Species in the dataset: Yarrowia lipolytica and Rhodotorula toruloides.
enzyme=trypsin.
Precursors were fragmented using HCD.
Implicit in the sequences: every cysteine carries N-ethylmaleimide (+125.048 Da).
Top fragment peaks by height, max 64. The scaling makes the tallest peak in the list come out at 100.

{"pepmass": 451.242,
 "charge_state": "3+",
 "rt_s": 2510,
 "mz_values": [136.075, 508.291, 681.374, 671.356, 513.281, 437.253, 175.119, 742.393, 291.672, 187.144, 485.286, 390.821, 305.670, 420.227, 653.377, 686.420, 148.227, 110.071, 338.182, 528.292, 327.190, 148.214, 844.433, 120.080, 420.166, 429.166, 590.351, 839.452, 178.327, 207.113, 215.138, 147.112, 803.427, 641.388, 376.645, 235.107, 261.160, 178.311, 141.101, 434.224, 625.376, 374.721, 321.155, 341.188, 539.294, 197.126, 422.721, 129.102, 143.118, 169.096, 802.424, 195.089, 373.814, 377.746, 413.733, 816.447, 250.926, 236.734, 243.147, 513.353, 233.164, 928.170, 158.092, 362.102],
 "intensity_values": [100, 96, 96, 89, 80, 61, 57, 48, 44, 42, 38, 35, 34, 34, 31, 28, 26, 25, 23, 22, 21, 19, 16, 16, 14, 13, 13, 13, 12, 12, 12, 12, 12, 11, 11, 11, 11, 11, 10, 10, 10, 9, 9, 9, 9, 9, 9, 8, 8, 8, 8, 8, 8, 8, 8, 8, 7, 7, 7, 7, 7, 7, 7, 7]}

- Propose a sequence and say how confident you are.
  GREGLPAYAVYR
Estimated probability: 0.99

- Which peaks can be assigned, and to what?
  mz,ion
136.075,Y immonium
508.291,y4
681.374,b7
671.356,y5
513.281,b5
437.253,y3
175.119,y1
742.393,y6
485.286,a5
305.670,b6++
420.227,y7++
653.377,a7
338.182,y2
844.433,b8
839.452,y7
207.113,int AY-CO
235.107,int AY
321.155,y2-NH3
341.188,b7++
422.721,b8++
158.092,y1-NH3